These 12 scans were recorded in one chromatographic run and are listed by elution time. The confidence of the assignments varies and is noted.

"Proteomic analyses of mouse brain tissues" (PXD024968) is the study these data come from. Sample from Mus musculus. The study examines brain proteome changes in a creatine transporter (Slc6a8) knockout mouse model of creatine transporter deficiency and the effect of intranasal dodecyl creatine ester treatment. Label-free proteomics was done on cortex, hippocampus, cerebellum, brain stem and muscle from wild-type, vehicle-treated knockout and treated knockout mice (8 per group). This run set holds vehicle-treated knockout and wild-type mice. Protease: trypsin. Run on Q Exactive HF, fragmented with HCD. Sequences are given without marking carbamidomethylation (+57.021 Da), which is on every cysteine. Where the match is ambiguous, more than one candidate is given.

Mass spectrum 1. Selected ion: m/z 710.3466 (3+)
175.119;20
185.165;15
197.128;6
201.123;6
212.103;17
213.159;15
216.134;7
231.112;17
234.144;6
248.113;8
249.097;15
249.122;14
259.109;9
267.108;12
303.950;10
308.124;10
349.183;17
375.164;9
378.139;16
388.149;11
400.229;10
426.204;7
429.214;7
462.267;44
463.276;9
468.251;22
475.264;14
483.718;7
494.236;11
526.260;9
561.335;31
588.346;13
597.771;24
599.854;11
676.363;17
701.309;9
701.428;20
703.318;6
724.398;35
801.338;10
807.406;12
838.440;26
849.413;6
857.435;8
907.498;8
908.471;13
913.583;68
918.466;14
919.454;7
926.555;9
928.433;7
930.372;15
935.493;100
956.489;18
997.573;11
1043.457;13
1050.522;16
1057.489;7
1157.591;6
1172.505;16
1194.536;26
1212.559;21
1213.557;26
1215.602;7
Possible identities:
1) HENLKGGDDLDPNYVLSSR	0.99
Assigned peaks:
* 175.119 = y1
* 185.165 = int. VL-CO
* 201.123 = int. LS
* 212.103 = int. PN
* 213.159 = int. VL
* 249.097 = b2-H2O
* 267.108 = b2
* 349.183 = y3
* 375.164 = int. PNY
* 426.204 = b8^2
* 462.267 = y4
* 468.251 = y8^2
* 483.718 = b9^2
* 494.236 = b4
* 561.335 = y5
* 597.771 = b11^2
* 703.318 = b13^2
* 724.398 = y6
* 838.440 = y7
* 918.466 = y8-NH3
* 935.493 = y8
* 1050.522 = y9
* 1194.536 = b11

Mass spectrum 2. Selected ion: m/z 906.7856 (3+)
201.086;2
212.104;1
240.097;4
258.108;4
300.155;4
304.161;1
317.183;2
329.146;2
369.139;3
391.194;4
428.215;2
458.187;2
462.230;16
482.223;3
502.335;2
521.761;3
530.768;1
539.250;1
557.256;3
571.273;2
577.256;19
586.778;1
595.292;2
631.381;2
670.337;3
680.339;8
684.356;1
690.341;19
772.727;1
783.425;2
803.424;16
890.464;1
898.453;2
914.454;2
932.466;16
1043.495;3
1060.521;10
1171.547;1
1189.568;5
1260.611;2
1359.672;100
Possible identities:
1) GWGAPLLSRMLHGP[+15.9949]GQAGETSPVPER selected as M+2	0.15
2) GWGAPLLSRM[+15.9949]LHGPGQ[+0.9840]AGETSPVPER selected as M+1	0.15
3) GWGAPLLSRM[+15.9949]LHGPGQAGETSPVPER selected as M+2	0.10
4) M[+15.9949]GLLWYLMSLSFYGILQSHASER	0.10
Assigned peaks, assuming the first:
* 240.097 = int. AGE-H2O
* 258.108 = int. AGE
* 304.161 = y2
* 521.761 = y10^2
* 914.454 = y8
* 1060.521 = b21^2

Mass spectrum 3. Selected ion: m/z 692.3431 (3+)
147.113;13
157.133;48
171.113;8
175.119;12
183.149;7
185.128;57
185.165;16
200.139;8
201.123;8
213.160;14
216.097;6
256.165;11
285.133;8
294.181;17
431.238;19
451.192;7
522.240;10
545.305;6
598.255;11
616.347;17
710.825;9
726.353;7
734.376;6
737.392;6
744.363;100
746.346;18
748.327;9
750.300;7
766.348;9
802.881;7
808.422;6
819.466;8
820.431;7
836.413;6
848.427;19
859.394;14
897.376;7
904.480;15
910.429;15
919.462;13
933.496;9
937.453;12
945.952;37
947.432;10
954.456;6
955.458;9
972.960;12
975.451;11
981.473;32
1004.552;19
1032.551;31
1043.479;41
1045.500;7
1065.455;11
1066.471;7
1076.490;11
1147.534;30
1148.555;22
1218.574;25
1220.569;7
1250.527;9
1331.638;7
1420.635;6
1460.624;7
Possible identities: no confident match

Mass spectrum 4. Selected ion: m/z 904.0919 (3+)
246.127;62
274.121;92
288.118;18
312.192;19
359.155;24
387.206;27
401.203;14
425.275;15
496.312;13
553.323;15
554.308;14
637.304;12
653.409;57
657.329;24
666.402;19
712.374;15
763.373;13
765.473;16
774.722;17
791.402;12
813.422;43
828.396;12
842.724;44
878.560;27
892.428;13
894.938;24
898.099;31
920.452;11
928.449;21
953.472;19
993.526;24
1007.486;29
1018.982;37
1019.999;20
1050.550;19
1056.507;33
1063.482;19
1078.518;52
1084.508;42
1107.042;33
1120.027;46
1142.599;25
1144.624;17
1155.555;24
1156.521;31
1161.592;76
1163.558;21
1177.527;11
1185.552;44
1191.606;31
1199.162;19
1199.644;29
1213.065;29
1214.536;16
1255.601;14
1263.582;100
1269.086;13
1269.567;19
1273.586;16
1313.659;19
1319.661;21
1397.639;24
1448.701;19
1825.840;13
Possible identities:
1) AITDAAMMAEELKKEQDTSAHLER + a sodium ion in place of a proton (+21.982 Da) (site open)	0.90
Assigned peaks:
* 274.121 = int. AAM
* 288.118 = int. TDA
* 359.155 = int. TDAA
* 401.203 = b4
* 554.308 = y4
* 657.329 = y11^2
* 712.374 = y6
* 763.373 = b14^2
* 813.422 = y7
* 842.724 = y22^3
* 898.099 = prec-H2O^3
* 928.449 = y8
* 953.472 = y16^2
* 1018.982 = y17^2
* 1056.507 = y9
* 1084.508 = y18^2
* 1120.027 = y19^2
* 1155.555 = y20^2
* 1185.552 = y10
* 1213.065 = y21^2
* 1263.582 = y22^2
* 1313.659 = y11
* 1397.639 = b13

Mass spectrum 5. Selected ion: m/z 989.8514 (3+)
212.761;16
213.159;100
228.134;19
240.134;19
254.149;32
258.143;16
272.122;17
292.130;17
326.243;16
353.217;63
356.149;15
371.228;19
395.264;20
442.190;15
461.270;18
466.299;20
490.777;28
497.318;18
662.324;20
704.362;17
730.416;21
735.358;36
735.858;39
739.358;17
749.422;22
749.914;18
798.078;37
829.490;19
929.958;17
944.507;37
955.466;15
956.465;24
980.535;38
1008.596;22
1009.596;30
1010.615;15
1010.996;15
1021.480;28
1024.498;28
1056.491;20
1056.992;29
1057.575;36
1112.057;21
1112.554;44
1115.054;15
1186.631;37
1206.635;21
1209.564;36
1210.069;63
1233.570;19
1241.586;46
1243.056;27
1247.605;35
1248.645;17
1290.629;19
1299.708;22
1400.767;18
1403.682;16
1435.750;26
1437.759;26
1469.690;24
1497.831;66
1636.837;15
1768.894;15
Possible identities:
1) FKNLAHQHQSMFPTLEIDVEGQLKR selected as M+1	0.90
Assigned peaks:
* 730.416 = y6
* 735.358 = b12^2
* 735.858 = b12^2 isotope
* 749.422 = y13^2
* 829.490 = y7
* 944.507 = y8
* 955.466 = b16^2
* 1057.575 = y9
* 1186.631 = y10
* 1299.708 = y11
* 1400.767 = y12
* 1469.690 = b12
* 1497.831 = y13

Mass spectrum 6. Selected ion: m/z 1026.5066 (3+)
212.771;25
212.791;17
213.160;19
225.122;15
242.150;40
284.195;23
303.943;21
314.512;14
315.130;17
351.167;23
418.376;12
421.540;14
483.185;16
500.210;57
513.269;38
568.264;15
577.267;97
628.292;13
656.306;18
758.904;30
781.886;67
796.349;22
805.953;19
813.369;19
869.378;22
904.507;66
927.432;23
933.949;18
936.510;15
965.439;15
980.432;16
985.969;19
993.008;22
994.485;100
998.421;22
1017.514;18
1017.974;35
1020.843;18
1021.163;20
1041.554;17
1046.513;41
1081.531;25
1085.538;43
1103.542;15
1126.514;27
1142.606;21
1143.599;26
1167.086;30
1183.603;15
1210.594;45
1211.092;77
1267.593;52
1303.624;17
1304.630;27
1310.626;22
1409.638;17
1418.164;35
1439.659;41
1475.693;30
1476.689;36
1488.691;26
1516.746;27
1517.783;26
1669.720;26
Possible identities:
1) IQNNWSYGENIDEELKTHPMLRPYK selected as M+2	0.80
Assigned peaks:
* 225.122 = b2-NH3
* 242.150 = b2
* 656.306 = b5
* 904.507 = y7
* 1017.974 = b17^2
* 1041.554 = y8
* 1085.538 = y18^2
* 1126.514 = b19-NH3^2
* 1142.606 = y9
* 1167.086 = y19^2
* 1210.594 = y20^2
* 1211.092 = y20^2 isotope
* 1303.624 = y21^2

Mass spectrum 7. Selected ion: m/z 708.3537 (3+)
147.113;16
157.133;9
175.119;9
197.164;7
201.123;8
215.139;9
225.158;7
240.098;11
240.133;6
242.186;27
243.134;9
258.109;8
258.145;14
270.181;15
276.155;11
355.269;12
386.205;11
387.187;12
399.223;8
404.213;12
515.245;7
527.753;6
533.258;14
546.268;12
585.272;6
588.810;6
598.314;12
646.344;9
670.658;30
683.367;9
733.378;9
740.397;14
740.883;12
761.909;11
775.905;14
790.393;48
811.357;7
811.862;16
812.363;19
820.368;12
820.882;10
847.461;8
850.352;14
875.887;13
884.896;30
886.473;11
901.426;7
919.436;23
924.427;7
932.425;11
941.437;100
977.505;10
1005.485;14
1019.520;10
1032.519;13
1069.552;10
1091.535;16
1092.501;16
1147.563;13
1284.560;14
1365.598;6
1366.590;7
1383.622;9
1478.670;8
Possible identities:
1) IKLEQQVDDLEGSLEQEK, carrying a sodium ion in place of a proton (+21.982 Da) at an undetermined site	0.90
Assigned peaks:
* 147.113 = y1
* 201.123 = int. SL
* 215.139 = int. LE-CO
* 225.158 = b2-NH3
* 240.098 = int. EQ-H2O
* 242.186 = b2
* 243.134 = int. LE
* 258.109 = int. EQ
* 258.145 = y2-H2O
* 276.155 = y2
* 355.269 = b3
* 386.205 = y3-H2O
* 387.187 = y3-NH3
* 404.213 = y3
* 515.245 = y4-H2O
* 533.258 = y4
* 546.268 = b9^2
* 585.272 = y10^2
* 646.344 = y5
* 670.658 = y17^3
* 733.378 = y6
* 790.393 = y7
* 811.862 = y14-NH3^2
* 812.363 = y14-NH3^2 isotope
* 820.368 = y14^2
* 875.887 = y15-H2O^2
* 884.896 = y15^2
* 901.426 = y8-H2O
* 919.436 = y8
* 932.425 = y16-H2O^2
* 941.437 = y16^2
* 1005.485 = y17^2
* 1032.519 = y9
* 1091.535 = b9
* 1284.560 = y11
* 1366.590 = y12-NH3
* 1383.622 = y12

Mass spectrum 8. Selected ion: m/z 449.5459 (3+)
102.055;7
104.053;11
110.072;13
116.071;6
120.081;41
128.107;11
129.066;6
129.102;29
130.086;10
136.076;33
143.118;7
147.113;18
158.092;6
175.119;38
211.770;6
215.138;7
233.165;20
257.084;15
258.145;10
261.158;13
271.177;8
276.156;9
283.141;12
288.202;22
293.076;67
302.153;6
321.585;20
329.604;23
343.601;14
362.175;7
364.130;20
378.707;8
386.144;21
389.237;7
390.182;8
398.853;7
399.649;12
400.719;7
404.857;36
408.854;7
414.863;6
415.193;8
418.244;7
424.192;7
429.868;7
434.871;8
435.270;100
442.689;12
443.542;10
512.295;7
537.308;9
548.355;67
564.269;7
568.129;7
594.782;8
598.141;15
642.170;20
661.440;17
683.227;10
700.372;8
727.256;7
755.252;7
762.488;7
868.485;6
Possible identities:
1) NSETDTIIFIR, carrying a calcium ion in place of two protons (+37.947 Da) at an undetermined site	0.90
Assigned peaks:
* 102.055 = imm(E)
* 120.081 = imm(F)
* 158.092 = y1-NH3
* 175.119 = y1
* 271.177 = y2-NH3
* 288.202 = y2
* 418.244 = y3-NH3
* 435.270 = y3
* 443.542 = prec-H2O^3
* 548.355 = y4
* 564.269 = y9-H2O^2
* 661.440 = y5
* 762.488 = y6

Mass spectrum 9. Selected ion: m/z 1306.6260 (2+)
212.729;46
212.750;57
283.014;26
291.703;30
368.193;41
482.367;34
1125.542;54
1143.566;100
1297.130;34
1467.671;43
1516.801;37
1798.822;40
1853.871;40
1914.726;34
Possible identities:
1) GNPVIAQWEEVEDASEEAPLRDR selected as M+2	0.60
Assigned peaks:
* 368.193 = b4
* 1125.542 = y10-H2O
* 1143.566 = y10
* 1297.130 = prec-NH3^2
* 1467.671 = b13

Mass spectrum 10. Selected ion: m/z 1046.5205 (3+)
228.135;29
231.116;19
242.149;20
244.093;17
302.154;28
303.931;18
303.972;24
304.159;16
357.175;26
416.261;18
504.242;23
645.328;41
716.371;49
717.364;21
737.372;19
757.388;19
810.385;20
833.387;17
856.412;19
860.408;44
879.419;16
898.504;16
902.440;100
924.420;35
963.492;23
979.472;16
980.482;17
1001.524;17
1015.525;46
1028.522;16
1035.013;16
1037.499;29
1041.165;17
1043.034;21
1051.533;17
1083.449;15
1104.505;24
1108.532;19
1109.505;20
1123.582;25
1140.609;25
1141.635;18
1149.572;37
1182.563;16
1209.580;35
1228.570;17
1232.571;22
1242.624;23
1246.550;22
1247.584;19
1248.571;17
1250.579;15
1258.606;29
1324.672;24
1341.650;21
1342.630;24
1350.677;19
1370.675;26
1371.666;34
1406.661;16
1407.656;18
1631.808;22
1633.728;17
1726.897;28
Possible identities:
1) VNTLNKEVQSEFIEVM[+15.9949]NEIWANDQIR selected as M+2	0.90
Assigned peaks:
* 357.175 = int. EVQ
* 416.261 = y3
* 645.328 = y5
* 716.371 = y6
* 898.504 = b8
* 902.440 = y7
* 1015.525 = y8
* 1108.532 = b19-H2O^2
* 1242.624 = b11
* 1258.606 = y10
* 1341.650 = y11-CH4SO
* 1371.666 = b12-H2O
* 1631.808 = b14
* 1633.728 = y13

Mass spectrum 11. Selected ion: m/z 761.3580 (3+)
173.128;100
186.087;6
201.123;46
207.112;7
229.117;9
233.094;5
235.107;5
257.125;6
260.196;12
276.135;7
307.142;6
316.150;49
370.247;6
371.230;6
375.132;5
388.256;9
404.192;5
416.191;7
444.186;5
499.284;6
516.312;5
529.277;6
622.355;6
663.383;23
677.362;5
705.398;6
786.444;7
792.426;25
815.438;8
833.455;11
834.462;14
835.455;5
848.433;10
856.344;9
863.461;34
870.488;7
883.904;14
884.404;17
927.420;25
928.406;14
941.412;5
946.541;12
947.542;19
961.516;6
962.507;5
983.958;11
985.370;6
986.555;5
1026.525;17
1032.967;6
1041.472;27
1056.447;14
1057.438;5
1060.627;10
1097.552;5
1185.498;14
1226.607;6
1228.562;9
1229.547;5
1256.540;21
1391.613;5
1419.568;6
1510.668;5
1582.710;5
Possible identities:
1) SLDLSGQAFDEAYAEFQQLK and a sodium ion in place of a proton (+21.982 Da), position not fixed by the fragments	0.90
Assigned peaks:
* 173.128 = a2
* 186.087 = int. GQ
* 201.123 = b2
* 207.112 = int. AY-CO
* 229.117 = int. LD
* 235.107 = int. AY
* 257.125 = int. QQ
* 260.196 = y2
* 276.135 = int. FQ
* 316.150 = b3
* 370.247 = y3-H2O
* 371.230 = y3-NH3
* 388.256 = y3
* 404.192 = int. FQQ
* 499.284 = y4-NH3
* 516.312 = y4
* 663.383 = y5
* 792.426 = y6
* 863.461 = y7
* 883.904 = y15^2
* 884.404 = y15^2 isotope
* 927.420 = y16^2
* 983.958 = y17^2
* 1026.525 = y8
* 1032.967 = y18-NH3^2
* 1041.472 = y18^2
* 1056.447 = b10
* 1097.552 = y9
* 1185.498 = b11
* 1226.607 = y10
* 1256.540 = b12
* 1510.668 = y12

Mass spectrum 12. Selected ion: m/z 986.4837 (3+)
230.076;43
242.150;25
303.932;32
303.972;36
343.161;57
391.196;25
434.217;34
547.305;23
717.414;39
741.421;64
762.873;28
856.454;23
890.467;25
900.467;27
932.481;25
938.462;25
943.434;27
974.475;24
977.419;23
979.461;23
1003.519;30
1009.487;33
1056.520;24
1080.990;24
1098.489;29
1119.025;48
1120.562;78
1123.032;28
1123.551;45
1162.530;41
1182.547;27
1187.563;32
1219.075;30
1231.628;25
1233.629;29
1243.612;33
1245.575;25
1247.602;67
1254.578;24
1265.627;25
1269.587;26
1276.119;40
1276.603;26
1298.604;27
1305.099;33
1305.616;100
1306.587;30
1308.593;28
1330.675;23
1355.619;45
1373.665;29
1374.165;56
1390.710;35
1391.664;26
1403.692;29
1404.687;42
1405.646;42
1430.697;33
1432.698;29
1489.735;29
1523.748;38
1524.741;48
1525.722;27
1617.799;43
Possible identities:
1) NPPVILYDEATSSLDSITEETILGAMR, carrying a sodium ion in place of a proton (+21.982 Da) at an undetermined site	0.40
2) NDLQLQVQAEAEGLADAEERCDQLIK selected as M+1	0.30
Assigned peaks, assuming the first:
* 242.150 = int. LGA
* 391.196 = b4-NH3
* 434.217 = y4
* 547.305 = y5
* 890.467 = y8
* 1080.990 = y20^2
* 1120.562 = y10
* 1162.530 = y21^2
* 1219.075 = y22^2
* 1233.629 = y11
* 1305.616 = b12-NH3
* 1373.665 = y25^2
* 1374.165 = y25^2 isotope
* 1391.664 = b13-H2O
* 1617.799 = y15-H2O